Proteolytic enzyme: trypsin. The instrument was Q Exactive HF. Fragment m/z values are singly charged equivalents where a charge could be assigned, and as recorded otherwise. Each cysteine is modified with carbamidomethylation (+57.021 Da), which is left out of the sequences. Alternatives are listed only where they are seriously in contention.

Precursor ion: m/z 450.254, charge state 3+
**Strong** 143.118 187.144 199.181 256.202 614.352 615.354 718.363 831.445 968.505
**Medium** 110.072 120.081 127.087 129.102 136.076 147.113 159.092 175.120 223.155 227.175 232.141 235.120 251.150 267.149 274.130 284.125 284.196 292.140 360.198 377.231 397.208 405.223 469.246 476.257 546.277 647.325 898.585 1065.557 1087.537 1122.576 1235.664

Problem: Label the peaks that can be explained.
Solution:
175.120	y(1) +R
232.141	y(2) +G
360.198	y(3) +Q
546.277	y(4) +W
647.325	y(5) +T
718.363	y(6) +A
831.445	y(7) +L
968.505	y(8) +H
1065.557	y(9) +P
1122.576	y(10) +G
1235.664	y(11) +L
227.175	b(2) +LL
284.196	b(3) +G
199.181	a(2)
256.202	a(3)
223.155	HL-CO internal
235.120	PH internal
251.150	HL internal
292.140	GPH internal
405.223	LGPH internal
110.072	imm H
159.092	imm W

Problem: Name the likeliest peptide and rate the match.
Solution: LLGPHLATWQGR
Estimated probability: 99%
Next best: none close